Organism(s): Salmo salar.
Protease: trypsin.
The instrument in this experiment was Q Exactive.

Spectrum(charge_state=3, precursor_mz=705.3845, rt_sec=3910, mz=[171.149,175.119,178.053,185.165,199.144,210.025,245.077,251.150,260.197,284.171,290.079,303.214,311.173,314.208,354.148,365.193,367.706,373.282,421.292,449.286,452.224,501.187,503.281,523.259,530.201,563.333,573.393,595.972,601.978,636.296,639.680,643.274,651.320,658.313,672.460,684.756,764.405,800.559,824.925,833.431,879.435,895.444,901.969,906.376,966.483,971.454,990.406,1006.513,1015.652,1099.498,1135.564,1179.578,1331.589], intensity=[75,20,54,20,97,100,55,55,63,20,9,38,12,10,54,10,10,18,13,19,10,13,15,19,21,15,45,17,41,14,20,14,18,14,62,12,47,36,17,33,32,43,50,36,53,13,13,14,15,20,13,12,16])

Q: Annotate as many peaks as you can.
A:
- y2 +LK, 260.197
- y3 +L, 373.282
- y5 +TV, 573.393
- y6 +V, 672.460
- y7 +K, 800.559
- y9 +SQ, 1015.652
- y14²⁺, 833.431
- y15²⁺ +H, 901.969
- b2 +VV, 199.144
- b4 +IH, 449.286
- b5 +N, 563.333
- b9, 1099.498
- y14-NH3²⁺, 824.925
- a2, 171.149
- a4, 421.292
- int. TVL, 314.208
- int. IHN, 365.193
- int. HNYD, 530.201

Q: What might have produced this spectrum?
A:
1. VVIHNYDEESQKVTVLLK (near certain, 99%)

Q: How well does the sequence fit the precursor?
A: Taking 705.3879 as the calculated m/z, the error equals -4.8 ppm.

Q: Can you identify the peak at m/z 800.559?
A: m/z 800.559 = y7; the last 7 residues (KVTVLLK), charge 1+.